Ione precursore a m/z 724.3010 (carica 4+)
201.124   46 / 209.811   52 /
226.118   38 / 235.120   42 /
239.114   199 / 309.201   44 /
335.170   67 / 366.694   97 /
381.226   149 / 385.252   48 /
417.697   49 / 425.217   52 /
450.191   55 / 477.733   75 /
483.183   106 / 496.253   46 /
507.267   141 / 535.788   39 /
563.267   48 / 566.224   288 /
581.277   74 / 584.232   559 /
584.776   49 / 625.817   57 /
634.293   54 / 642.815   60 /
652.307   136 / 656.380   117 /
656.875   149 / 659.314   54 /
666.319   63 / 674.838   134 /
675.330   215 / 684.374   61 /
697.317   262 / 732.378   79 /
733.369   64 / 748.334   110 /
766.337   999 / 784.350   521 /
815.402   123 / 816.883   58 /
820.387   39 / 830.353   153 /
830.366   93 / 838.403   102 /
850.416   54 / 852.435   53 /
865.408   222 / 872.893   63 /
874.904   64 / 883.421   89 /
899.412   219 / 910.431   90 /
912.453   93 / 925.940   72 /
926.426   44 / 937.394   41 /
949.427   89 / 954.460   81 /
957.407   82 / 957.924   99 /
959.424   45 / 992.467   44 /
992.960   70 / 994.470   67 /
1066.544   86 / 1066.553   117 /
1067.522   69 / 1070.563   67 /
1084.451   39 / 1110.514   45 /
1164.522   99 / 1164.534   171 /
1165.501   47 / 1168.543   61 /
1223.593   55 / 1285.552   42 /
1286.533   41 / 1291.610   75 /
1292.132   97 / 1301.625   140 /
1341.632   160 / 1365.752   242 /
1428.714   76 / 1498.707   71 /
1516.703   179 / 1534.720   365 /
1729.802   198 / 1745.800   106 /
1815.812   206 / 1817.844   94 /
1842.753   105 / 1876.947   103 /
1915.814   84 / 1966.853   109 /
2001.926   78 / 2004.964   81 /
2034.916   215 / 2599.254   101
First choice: HTEDTISVASSLHSS(+79.97)PPAS(+79.97)PQGS(+79.97)PHK
Est. probability: 0.35
Not ruled out: HTEDTISVASSLHS(+79.97)SPPAS(+79.97)PQGS(+79.97)PHK (prob. 0.20); HTEDTISVAS(+79.97)SLHSSPPAS(+79.97)PQGS(+79.97)PHK (prob. 0.15); HTEDTISVASS(+79.97)LHSSPPAS(+79.97)PQGS(+79.97)PHK (prob. 0.15)
Source protein: Rap guanine nucleotide exchange factor 6 (RAPGEF6, Q8TEU7)
Protein positions: 1223-1248
Assigned peaks, assuming the first: int IS 201.12; int PQ 226.12; int PH 235.12; b2 239.11; y7-H3PO4 2+ 366.69; y3 381.23; int SSLH 425.22; y8-H3PO4 2+ 450.19; b9 2+ 477.73; b4 483.18; y5-H3PO4 507.27; b5-H2O 566.22; b5 584.23; b6 697.32; y7-H3PO4 732.38; b7-H2O 766.34; b7 784.35; y7 830.35; b8-H2O 865.41; b8 883.42; b18 2+ 949.43; b9 954.46; y18-H3PO4 2+ 957.41; b11-H2O 1110.51; y11-H3PO4 1164.52; b12-H2O 1223.59; b15-H3PO4 1534.72; y17-H3PO4 1842.75; b19-H3PO4 1966.85

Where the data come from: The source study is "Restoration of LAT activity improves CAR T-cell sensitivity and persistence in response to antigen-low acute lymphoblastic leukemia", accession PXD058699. The sample originates from Homo sapiens. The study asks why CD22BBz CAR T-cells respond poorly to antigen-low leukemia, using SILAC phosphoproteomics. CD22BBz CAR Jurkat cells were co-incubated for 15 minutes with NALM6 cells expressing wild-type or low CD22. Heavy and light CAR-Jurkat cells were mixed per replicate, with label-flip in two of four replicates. Cleavage enzyme: trypsin. The instrument used was Q Exactive HF-X. These are deconvoluted peaks, so an ion of higher charge, the precursor included, can appear at its 1+ m/z.